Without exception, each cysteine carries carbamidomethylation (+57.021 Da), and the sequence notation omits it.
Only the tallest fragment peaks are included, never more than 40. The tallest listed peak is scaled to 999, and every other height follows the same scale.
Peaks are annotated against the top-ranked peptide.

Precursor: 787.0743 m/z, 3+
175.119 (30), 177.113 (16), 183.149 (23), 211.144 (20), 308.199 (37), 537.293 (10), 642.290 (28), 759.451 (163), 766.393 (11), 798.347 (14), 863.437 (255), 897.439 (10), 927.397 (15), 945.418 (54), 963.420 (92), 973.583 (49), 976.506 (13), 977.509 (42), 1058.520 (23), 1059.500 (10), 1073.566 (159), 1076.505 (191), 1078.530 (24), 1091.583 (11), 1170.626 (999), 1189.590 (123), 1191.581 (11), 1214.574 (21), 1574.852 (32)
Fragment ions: none made
Match: unidentified

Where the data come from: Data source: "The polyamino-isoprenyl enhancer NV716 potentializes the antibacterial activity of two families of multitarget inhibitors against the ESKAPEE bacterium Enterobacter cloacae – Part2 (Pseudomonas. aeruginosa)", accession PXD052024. The sample was taken from Pseudomonas aeruginosa BWHPSA046. Target proteins of the cyclophostin/cyclipostin analog inhibitor probe CyC32yne were captured from a total lysate of Pseudomonas aeruginosa PAO1 by click-chemistry activity-based protein profiling. Probe-treated lysate was compared with a DMSO control lysate by label-free proteomics. Conditions of this sample: strain: PAO1; material: total cell lysate; extract: streptavidin enrichment of desthiobiotin-clicked proteins. The protein sample was treated with trypsin for digestion. The instrument in this experiment was Q Exactive Plus. The software merged each recognised isotope cluster into one peak at charge 1.